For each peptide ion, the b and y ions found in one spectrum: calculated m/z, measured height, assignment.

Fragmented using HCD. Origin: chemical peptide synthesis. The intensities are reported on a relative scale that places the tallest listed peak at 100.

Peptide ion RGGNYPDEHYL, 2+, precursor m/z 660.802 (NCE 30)
```text
MZ=132.102; h=1; assignment=y1
MZ=214.130; h=1; assignment=b2
MZ=271.151; h=1; assignment=b3
MZ=274.632; h=1; assignment=b5++
MZ=295.165; h=15; assignment=y2
MZ=323.159; h=1; assignment=b6++
MZ=380.672; h=1; assignment=b7++
MZ=385.194; h=4; assignment=b4
MZ=432.224; h=10; assignment=y3
MZ=445.194; h=1; assignment=b8++
MZ=513.723; h=100; assignment=b9++
MZ=548.258; h=18; assignment=b5
MZ=561.267; h=6; assignment=y4
MZ=595.255; h=16; assignment=b10++
MZ=645.310; h=1; assignment=b6
MZ=676.294; h=1; assignment=y5
MZ=760.337; h=47; assignment=b7
MZ=773.346; h=3; assignment=y6
MZ=889.380; h=72; assignment=b8
MZ=936.410; h=1; assignment=y7
MZ=1026.439; h=15; assignment=b9
MZ=1164.496; h=1; assignment=y10
```

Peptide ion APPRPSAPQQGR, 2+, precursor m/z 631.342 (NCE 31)
```text
MZ=169.097; h=41; assignment=b2
MZ=175.119; h=39; assignment=y1
MZ=422.251; h=52; assignment=b4
MZ=547.297; h=29; assignment=y10++
MZ=595.823; h=27; assignment=y11++
MZ=677.373; h=35; assignment=b7
MZ=840.432; h=100; assignment=y8
MZ=1087.564; h=26; assignment=b11
```

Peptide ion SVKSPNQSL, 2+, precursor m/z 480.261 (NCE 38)
```text
MZ=132.102; h=96; assignment=y1
MZ=187.108; h=75; assignment=b2
MZ=219.134; h=100; assignment=y2
MZ=250.147; h=3; assignment=b5++
MZ=307.169; h=34; assignment=b6++
MZ=315.203; h=24; assignment=b3
MZ=347.193; h=10; assignment=y3
MZ=371.198; h=6; assignment=b7++
MZ=402.235; h=77; assignment=b4
MZ=414.714; h=2; assignment=b8++
MZ=461.235; h=3; assignment=y4
MZ=499.287; h=15; assignment=b5
MZ=558.288; h=49; assignment=y5
MZ=613.330; h=46; assignment=b6
MZ=645.320; h=13; assignment=y6
MZ=741.389; h=10; assignment=b7
MZ=773.415; h=55; assignment=y7
MZ=828.421; h=2; assignment=b8
```

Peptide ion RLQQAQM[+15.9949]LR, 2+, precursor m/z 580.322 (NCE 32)
```text
MZ=175.119; h=100; assignment=y1
MZ=270.192; h=11; assignment=b2
MZ=288.203; h=12; assignment=y2
MZ=299.177; h=10; assignment=b5++
MZ=363.206; h=14; assignment=b6++
MZ=398.251; h=14; assignment=b3
MZ=436.724; h=25; assignment=b7++
MZ=526.310; h=20; assignment=b4
MZ=597.347; h=21; assignment=b5
MZ=725.405; h=48; assignment=b6
MZ=872.441; h=29; assignment=b7
MZ=985.525; h=24; assignment=b8
MZ=1003.535; h=20; assignment=y8
```

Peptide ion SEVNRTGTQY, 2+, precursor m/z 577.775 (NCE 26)
```text
MZ=182.081; h=36; assignment=y1
MZ=217.082; h=100; assignment=b2
MZ=310.140; h=21; assignment=y2
MZ=316.150; h=22; assignment=b3
MZ=411.187; h=8; assignment=y3
MZ=423.209; h=10; assignment=b8++
MZ=430.193; h=3; assignment=b4
MZ=468.209; h=4; assignment=y4
MZ=469.738; h=32; assignment=y8++
MZ=487.239; h=40; assignment=b9++
MZ=569.257; h=52; assignment=y5
MZ=586.294; h=37; assignment=b5
MZ=687.342; h=20; assignment=b6
MZ=725.358; h=14; assignment=y6
MZ=744.363; h=19; assignment=b7
MZ=839.401; h=67; assignment=y7
MZ=845.411; h=53; assignment=b8
MZ=938.469; h=91; assignment=y8
MZ=973.470; h=54; assignment=b9
```

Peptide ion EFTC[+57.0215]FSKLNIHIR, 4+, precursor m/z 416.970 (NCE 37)
```text
MZ=175.119; h=59; assignment=y1
MZ=213.135; h=20; assignment=y3++
MZ=269.677; h=5; assignment=y4++
MZ=277.118; h=2; assignment=b2
MZ=288.203; h=57; assignment=y2
MZ=326.698; h=8; assignment=y5++
MZ=327.538; h=3; assignment=y8+++
MZ=376.561; h=2; assignment=y9+++
MZ=383.240; h=12; assignment=y6++
MZ=425.262; h=92; assignment=y3
MZ=429.905; h=4; assignment=y10+++
MZ=447.288; h=27; assignment=y7++
MZ=490.804; h=29; assignment=y8++
MZ=538.346; h=39; assignment=y4
MZ=564.338; h=15; assignment=y9++
MZ=644.353; h=7; assignment=y10++
MZ=652.389; h=100; assignment=y5
MZ=765.473; h=100; assignment=y6
MZ=893.568; h=16; assignment=y7
MZ=980.600; h=20; assignment=y8
MZ=1127.668; h=2; assignment=y9
```

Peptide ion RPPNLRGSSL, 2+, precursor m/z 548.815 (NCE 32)
```text
MZ=132.102; h=22; assignment=y1
MZ=219.134; h=22; assignment=y2
MZ=254.161; h=4; assignment=b2
MZ=367.725; h=21; assignment=b6++
MZ=396.235; h=3; assignment=b7++
MZ=422.238; h=11; assignment=y8++
MZ=465.257; h=8; assignment=b4
MZ=470.764; h=41; assignment=y9++
MZ=483.267; h=21; assignment=b9++
MZ=519.289; h=43; assignment=y5
MZ=578.341; h=11; assignment=b5
MZ=746.416; h=6; assignment=y7
MZ=843.468; h=33; assignment=y8
MZ=940.521; h=100; assignment=y9
```

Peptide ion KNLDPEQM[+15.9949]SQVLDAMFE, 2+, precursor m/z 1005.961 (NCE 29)
```text
MZ=148.060; h=10; assignment=y1
MZ=243.145; h=3; assignment=b2
MZ=295.129; h=100; assignment=y2
MZ=356.229; h=9; assignment=b3
MZ=426.169; h=15; assignment=y3
MZ=471.256; h=65; assignment=b4
MZ=486.726; h=4; assignment=b8++
MZ=497.206; h=5; assignment=y4
MZ=594.272; h=25; assignment=b10++
MZ=612.233; h=3; assignment=y5
MZ=643.806; h=54; assignment=b11++
MZ=697.352; h=14; assignment=b6
MZ=700.348; h=16; assignment=b12++
MZ=725.317; h=6; assignment=y6
MZ=757.861; h=46; assignment=b13++
MZ=793.380; h=85; assignment=b14++
MZ=825.410; h=12; assignment=b7
MZ=858.900; h=23; assignment=b15++
MZ=932.434; h=7; assignment=b16++
MZ=972.445; h=11; assignment=b8
MZ=1059.478; h=7; assignment=b9
MZ=1187.536; h=14; assignment=b10
MZ=1286.604; h=13; assignment=b11
MZ=1399.689; h=9; assignment=b12
```

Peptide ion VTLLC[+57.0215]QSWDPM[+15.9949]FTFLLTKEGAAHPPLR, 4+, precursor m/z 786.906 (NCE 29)
```text
MZ=175.119; h=19; assignment=y1
MZ=201.123; h=29; assignment=b2
MZ=241.658; h=6; assignment=y4++
MZ=314.207; h=23; assignment=b3
MZ=385.256; h=6; assignment=y3
MZ=409.735; h=5; assignment=y8++
MZ=427.292; h=15; assignment=b4
MZ=474.257; h=5; assignment=y9++
MZ=482.309; h=51; assignment=y4
MZ=538.304; h=10; assignment=y10++
MZ=587.322; h=8; assignment=b5
MZ=588.828; h=15; assignment=y11++
MZ=600.005; h=5; assignment=y16+++
MZ=619.367; h=6; assignment=y5
MZ=645.370; h=16; assignment=y12++
MZ=681.368; h=100; assignment=y18+++
MZ=690.405; h=10; assignment=y6
MZ=701.912; h=16; assignment=y13++
MZ=715.381; h=10; assignment=b6
MZ=719.710; h=18; assignment=y19+++
MZ=775.446; h=19; assignment=y14++
MZ=781.737; h=15; assignment=y20+++
MZ=802.413; h=6; assignment=b7
MZ=810.747; h=14; assignment=y21+++
MZ=818.463; h=18; assignment=y8
MZ=825.970; h=24; assignment=y15++
MZ=899.504; h=25; assignment=y16++
MZ=906.777; h=9; assignment=y23+++
MZ=947.506; h=26; assignment=y9
MZ=973.022; h=7; assignment=y17++
MZ=1021.548; h=50; assignment=y18++
MZ=1079.062; h=24; assignment=y19++
MZ=1103.519; h=10; assignment=b9
MZ=1172.101; h=11; assignment=y20++
MZ=1215.617; h=12; assignment=y21++
```

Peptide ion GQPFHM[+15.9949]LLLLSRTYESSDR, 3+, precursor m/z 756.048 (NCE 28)
```text
MZ=175.119; h=14; assignment=y1
MZ=186.087; h=48; assignment=b2
MZ=283.140; h=2; assignment=b3
MZ=464.210; h=3; assignment=y4
MZ=550.752; h=2; assignment=y9++
MZ=567.267; h=2; assignment=b5
MZ=607.294; h=3; assignment=y10++
MZ=663.836; h=7; assignment=y11++
MZ=714.303; h=1; assignment=b6
MZ=720.378; h=9; assignment=y12++
MZ=776.920; h=13; assignment=y13++
MZ=837.445; h=6; assignment=b14++
MZ=850.438; h=20; assignment=y14++
MZ=901.967; h=5; assignment=b15++
MZ=918.967; h=23; assignment=y15++
MZ=945.483; h=9; assignment=b16++
MZ=992.501; h=7; assignment=y16++
MZ=1041.028; h=100; assignment=y17++
MZ=1046.512; h=5; assignment=b18++
```

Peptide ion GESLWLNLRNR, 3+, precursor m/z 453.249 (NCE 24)
```text
MZ=175.119; h=1; assignment=y1
MZ=187.071; h=12; assignment=b2
MZ=274.103; h=4; assignment=b3
MZ=279.677; h=1; assignment=y4++
MZ=289.162; h=1; assignment=y2
MZ=336.699; h=2; assignment=y5++
MZ=387.187; h=1; assignment=b4
MZ=393.241; h=12; assignment=y6++
MZ=445.263; h=1; assignment=y3
MZ=486.280; h=49; assignment=y7++
MZ=542.822; h=17; assignment=y8++
MZ=586.338; h=100; assignment=y9++
MZ=650.860; h=1; assignment=y10++
MZ=672.390; h=1; assignment=y5
MZ=785.474; h=1; assignment=y6
```